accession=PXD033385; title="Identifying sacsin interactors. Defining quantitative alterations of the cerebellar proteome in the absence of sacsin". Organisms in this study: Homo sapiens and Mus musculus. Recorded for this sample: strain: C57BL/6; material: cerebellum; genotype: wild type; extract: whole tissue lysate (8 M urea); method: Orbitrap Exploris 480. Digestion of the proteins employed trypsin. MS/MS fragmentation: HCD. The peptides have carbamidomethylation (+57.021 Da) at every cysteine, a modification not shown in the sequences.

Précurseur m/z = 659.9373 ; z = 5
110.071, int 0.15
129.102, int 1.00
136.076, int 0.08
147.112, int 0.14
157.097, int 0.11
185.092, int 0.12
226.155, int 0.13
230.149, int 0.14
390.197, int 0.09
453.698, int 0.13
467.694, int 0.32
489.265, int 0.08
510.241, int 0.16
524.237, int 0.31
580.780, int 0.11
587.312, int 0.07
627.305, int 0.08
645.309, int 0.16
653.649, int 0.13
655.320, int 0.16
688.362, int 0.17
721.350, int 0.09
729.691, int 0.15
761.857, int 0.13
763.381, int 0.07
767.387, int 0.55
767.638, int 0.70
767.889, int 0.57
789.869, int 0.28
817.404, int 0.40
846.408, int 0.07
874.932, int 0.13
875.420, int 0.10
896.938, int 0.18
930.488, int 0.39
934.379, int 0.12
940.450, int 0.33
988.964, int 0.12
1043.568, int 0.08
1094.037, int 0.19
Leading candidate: TKPSSHFVPKPIEVCMYREPSLHEIGEK
Est. probability: 0.60
Alternative assignments: other (confidence 0.40)
Neutral mass: 3294.650 Da
Annotation: y1 (147.112) | y16^2 (988.964) | y18^2 (1094.037) | y18^3 (729.691) | b2 (230.149) | y1-H2O (129.102) | b7-H2O (767.387) | immonium H (110.071) | immonium Y (136.076)